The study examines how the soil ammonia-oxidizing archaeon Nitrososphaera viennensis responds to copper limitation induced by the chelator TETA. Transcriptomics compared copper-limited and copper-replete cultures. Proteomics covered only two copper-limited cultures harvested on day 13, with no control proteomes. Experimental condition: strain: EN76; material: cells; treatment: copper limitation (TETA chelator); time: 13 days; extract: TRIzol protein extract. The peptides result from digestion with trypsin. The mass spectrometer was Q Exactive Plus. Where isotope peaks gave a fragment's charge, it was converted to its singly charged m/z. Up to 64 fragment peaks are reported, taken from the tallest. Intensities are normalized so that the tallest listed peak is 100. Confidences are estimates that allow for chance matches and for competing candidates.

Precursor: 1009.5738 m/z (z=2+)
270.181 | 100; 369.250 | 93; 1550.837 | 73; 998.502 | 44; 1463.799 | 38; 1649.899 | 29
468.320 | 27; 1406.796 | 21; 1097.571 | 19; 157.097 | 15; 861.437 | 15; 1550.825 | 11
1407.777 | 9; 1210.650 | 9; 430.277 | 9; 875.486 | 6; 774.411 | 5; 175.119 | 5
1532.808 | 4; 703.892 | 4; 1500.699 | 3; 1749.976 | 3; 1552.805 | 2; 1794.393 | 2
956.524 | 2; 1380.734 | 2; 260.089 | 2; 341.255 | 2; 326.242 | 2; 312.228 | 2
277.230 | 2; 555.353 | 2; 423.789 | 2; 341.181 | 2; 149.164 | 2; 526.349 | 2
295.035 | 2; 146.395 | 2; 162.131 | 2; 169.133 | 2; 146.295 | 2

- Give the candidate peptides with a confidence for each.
  1) (+43.01)-IIVVSGPVLVHSGASEALAR	high, 90%

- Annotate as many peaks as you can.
  157.097 b1; 175.119 y1; 270.181 b2; 312.228 IVV internal; 341.181 VSGP internal; 341.255 a3; 369.250 b3; 430.277 y4; 468.320 b4; 555.353 b5; 703.892 y14++; 774.411 y8; 861.437 y9; 998.502 y10; 1097.571 y11; 1210.650 y12; 1463.799 y15; 1532.808 y16-H2O; 1550.825 y16; 1649.899 y17

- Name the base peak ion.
  Ion b2 is the peak at m/z 270.181: the first 2 residues (II), charge 1+.